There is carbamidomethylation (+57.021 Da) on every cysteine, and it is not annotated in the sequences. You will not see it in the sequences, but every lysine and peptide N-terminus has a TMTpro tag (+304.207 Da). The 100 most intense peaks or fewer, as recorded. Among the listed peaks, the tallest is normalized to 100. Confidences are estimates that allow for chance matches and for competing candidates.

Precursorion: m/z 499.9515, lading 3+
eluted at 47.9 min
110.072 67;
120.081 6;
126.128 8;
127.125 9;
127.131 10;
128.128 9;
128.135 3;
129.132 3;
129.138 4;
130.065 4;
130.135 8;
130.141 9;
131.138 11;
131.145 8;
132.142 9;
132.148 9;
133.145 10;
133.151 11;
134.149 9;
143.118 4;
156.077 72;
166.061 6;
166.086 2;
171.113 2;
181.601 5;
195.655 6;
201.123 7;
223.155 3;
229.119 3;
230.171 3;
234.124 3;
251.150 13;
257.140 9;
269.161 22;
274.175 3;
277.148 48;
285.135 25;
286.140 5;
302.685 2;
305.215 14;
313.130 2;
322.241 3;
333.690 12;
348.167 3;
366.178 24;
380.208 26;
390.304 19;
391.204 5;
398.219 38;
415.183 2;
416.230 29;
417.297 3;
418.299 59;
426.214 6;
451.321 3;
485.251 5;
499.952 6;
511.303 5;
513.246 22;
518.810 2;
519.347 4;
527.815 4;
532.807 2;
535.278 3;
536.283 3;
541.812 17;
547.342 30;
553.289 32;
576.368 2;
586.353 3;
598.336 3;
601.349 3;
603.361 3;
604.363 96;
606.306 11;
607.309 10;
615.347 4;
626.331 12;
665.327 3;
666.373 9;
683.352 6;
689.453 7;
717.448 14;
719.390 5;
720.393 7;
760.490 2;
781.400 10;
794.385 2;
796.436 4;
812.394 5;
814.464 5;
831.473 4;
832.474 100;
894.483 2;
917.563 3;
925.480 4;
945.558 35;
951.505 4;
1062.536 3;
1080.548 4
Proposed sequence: IEGLDIHFIH
Confidence: 0.99
Precursor error: +1.0 ppm
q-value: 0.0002
Protein's organism: Mus musculus
Cleavage: one end was not made by the enzyme
Peak identities: H immonium (110.07), F immonium (120.08), tag reporter (126.13), tag reporter (127.13), tag reporter (127.13), tag reporter (128.13), tag reporter (128.14), tag reporter (129.13), tag reporter (129.14), tag reporter (130.14), tag reporter (130.14), tag reporter (131.14), tag reporter (131.15), tag reporter (132.14), tag reporter (132.15), tag reporter (133.15), tag reporter (133.15), tag reporter (134.15), internal GL-CO (143.12), y1 (156.08), internal GL (171.11), internal LD-CO (201.12), internal LD (229.12), y2-H2O (251.15), internal HF-CO (257.14), y2 (269.16), y4^2+ (277.15), internal HF (285.14), internal GLD (286.14), tag ion (305.22), y5^2+ (333.69), internal DIH (366.18), a1 (390.30), y6^2+ (391.20), y3-H2O (398.22), internal EGLD (415.18), y3 (416.23), b1 (418.30), precursor^3+ (499.95), internal IHFI (511.30), internal DIHF (513.25), a2 (519.35), b7-H2O^2+ (532.81), y4-H2O (535.28), b7^2+ (541.81), b2 (547.34), y4 (553.29), a3 (576.37), b3-H2O (586.35), b3 (604.36), b8^2+ (615.35), y5 (666.37), a4 (689.45), b4 (717.45), y6 (781.40), b5-H2O (814.46), b5 (832.47), y7 (894.48), a6 (917.56), b6 (945.56), y8 (951.51), y9-H2O (1062.54), y9 (1080.55)

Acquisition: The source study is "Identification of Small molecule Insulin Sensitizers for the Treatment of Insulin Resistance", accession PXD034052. The biological material was derived from Mus musculus. Recorded for this sample: multiplex: pooled TMTpro-16plex channels of mixed experimental conditions. The protein sample was treated with trypsin for digestion. These are HCD spectra acquired on Orbitrap Eclipse.